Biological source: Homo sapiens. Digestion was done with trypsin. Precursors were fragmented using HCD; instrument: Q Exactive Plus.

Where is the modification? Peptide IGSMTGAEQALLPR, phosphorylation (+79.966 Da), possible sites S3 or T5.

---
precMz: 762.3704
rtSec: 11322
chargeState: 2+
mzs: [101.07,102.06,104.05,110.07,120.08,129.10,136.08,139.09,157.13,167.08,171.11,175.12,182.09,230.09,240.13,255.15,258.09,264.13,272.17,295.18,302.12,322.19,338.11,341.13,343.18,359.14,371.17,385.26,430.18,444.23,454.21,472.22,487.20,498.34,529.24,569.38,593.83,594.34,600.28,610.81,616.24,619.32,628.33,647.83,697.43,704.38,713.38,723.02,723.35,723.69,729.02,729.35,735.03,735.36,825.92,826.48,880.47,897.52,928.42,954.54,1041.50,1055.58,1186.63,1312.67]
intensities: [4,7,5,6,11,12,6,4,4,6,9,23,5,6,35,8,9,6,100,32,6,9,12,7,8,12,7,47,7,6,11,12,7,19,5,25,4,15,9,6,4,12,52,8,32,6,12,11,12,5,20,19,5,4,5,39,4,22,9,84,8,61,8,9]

site: S3 | peptide: IGS[Phospho]MTGAEQALLPR. The ions b3 at 338.11, y10 at 1055.58 and y11 at 1186.63 fit S3 and not T5.

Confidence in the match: 99%
Ions assigned: 272.17 y2, 954.54 y9, 1055.58 y10, 628.33 y12-H3PO4^2+, 385.26 y3, 826.48 y7, 240.13 b3-H3PO4, 697.43 y6, 569.38 y5, 175.12 y1, 897.52 y8, 498.34 y4, 338.11 b3, 713.38 prec-H3PO4^2+, 472.22 b5-H3PO4, 928.42 b10-H3PO4, 600.28 b7-H3PO4, 171.11 b2, 1312.67 y13-H3PO4, 1041.50 b11-H3PO4, 1186.63 y11, 255.15 y2-NH3, 102.06 imm E, 371.17 b4-H3PO4, 529.24 b6-H3PO4, 104.05 imm M, 101.07 imm Q